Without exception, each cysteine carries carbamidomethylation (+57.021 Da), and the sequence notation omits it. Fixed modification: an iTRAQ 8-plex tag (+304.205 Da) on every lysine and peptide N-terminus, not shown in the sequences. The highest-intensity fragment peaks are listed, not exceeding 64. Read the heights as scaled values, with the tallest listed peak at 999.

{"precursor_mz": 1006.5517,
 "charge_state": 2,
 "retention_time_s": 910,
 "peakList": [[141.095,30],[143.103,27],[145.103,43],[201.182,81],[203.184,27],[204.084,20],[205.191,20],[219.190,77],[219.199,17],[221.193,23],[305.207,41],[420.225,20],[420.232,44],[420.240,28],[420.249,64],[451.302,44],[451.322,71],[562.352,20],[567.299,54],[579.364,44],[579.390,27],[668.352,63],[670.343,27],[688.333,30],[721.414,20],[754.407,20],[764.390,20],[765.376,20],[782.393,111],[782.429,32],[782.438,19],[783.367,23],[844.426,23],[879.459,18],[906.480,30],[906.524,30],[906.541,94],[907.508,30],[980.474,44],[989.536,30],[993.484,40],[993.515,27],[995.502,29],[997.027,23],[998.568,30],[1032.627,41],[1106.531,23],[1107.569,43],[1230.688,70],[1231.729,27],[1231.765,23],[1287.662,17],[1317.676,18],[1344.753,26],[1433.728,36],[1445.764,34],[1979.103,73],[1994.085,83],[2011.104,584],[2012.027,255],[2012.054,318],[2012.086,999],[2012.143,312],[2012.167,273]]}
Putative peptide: DFTNPNLPTEQK [strong]
Modifications: only the fixed ones; Molecular formula: C75[13C]14H142N22[15N]2O28; Calculated monoisotopic mass: 2011.0836 Da; Error: +2.6 ppm; Backbone bonds with an ion: 9 of 11; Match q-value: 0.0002; Residues whose order the peaks leave open: P8-E10
Assignments:
451.322: y1
906.524: y5
1230.688: y8
1344.753: y9
1445.764: y10
420.240: b1
567.299: b2
668.352: b3
782.393: b4
879.459: b5
993.484: b6
1433.728: b10
562.352: y2-NH3
764.390: b4-H2O
765.376: b4-NH3
1287.662: b9-NH3
2012.086: prec

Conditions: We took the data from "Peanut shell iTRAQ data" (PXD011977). Material from Arachis hypogaea was analysed. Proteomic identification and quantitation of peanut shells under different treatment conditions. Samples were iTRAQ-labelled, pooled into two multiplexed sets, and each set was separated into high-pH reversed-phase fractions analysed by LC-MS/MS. Recorded for this sample: run type: fraction series; material: shell; extract: high-pH reversed-phase peptide fraction; itraq channels: mixed treatment conditions. Proteins were digested with trypsin. Which instrument? TripleTOF 5600.